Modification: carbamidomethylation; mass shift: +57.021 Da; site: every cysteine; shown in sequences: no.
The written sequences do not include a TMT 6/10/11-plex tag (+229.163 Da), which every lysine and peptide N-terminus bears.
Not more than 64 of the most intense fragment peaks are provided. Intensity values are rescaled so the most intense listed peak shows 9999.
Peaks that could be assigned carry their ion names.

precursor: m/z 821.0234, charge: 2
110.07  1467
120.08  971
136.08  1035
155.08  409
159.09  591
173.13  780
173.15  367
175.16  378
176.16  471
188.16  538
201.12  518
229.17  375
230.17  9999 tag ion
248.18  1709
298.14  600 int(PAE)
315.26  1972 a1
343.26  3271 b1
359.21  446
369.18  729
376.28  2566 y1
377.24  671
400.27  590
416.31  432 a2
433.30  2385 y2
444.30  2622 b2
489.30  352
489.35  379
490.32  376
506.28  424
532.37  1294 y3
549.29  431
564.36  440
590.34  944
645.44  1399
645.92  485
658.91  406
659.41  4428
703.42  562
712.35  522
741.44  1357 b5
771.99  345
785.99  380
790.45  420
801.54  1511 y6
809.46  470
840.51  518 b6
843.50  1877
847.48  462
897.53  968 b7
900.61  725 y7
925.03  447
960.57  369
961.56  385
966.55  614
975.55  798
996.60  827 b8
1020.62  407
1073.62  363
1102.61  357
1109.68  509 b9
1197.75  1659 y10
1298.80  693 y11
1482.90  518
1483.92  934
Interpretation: ITPAEVGVLVGK - 0.99
Mods: only the fixed ones
Calculated monoisotopic mass: 1640.0278 Da
Mass error: +2.7 ppm
Bond coverage: 9 of 11
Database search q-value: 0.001
From protein: Profilin-1 (PFN1, P07737)
Neutral mass: 1640.032 Da
Order not shown by the fragments: P3-E5

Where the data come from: Organism(s): Homo sapiens. The sample: run type: fraction series; material: synovial tissue; mixed groups: rheumatoid arthritis pools and osteoarthritis pools; extract: high pH reversed-phase peptide fraction. Digested with trypsin. Instrument: Q Exactive; fragmentation: HCD.